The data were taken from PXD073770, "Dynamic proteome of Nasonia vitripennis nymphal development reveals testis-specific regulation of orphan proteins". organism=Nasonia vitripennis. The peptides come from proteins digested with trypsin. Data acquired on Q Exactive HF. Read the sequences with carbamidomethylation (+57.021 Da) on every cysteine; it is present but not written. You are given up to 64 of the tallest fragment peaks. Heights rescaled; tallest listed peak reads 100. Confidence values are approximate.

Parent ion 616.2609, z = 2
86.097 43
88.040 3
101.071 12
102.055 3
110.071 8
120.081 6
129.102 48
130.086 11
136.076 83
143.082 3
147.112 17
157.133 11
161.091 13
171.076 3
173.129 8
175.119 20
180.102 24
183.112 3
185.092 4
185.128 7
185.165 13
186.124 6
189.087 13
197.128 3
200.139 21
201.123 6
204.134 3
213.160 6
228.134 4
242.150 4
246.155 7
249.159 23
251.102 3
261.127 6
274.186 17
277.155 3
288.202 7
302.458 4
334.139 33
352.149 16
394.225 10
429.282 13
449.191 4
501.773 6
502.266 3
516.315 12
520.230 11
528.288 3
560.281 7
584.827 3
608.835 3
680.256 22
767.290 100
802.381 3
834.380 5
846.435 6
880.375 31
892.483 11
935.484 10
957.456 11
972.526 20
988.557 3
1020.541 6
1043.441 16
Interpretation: TSYISCACNR
Confidence in the match: 0.99
Competing matches: none found
Chemical formula: C48H78N16O18S2
Theoretical neutral mass: 1230.5121 Da
Mass error: -4.0 ppm
Explained intensity: 54%
Organism: Nasonia vitripennis
Ions assigned: 86.097: imm. L/I | 136.076: imm. Y | 161.091: a2 | 171.076: b2-18 | 173.129: int. IS-28 | 175.119: y1 | 183.112: int. IS-18 | 189.087: b2 | 201.123: int. IS | 249.159: int. YI-28 | 251.102: int. SY | 277.155: int. YI | 334.139: b3-18 | 352.149: b3 | 449.191: y3 | 520.230: y4 | 680.256: y5 | 767.290: y6 | 880.375: y7 | 1043.441: y8